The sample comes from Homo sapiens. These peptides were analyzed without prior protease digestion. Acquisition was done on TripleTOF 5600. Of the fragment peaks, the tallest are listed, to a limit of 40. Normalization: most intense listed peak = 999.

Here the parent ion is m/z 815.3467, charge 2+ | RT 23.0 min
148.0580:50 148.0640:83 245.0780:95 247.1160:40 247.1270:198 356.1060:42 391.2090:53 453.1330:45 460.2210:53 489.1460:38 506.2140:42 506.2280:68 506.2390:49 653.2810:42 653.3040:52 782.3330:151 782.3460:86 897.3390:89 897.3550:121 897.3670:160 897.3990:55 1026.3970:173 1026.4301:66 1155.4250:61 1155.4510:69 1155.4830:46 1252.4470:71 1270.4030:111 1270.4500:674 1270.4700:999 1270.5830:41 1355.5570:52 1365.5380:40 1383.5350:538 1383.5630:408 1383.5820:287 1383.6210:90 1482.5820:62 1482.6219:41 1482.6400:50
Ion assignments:
- 1270.4700: b10
- 1383.5630: b11
- 247.1270: y2
- 1026.3970: b8
- 897.3670: b7
- 782.3330: b6
- 245.0780: internal ED
- 1252.4470: b10-H2O
- 1155.4510: b9
- 506.2280: b4
- 653.3040: b5
- 1355.5570: a11
- 148.0580: y1
- 1482.6219: b12
- 1365.5380: b11-H2O
- 489.1460: internal DEED
Proposed sequence: KFDDFEDEEDIVE
ID confidence: 99%
Could also be: none found
PTMs: none | Precursor mass error: +3.6 ppm | Intensity explained: 49% | Backbone bonds with an ion: 9 of 12 | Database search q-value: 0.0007 | From protein: PAT complex subunit CCDC47 (CCDC47, Q96A33) | Protein positions: 21-33 | Taxon: Homo sapiens | Residues whose order the peaks leave open: K1-D4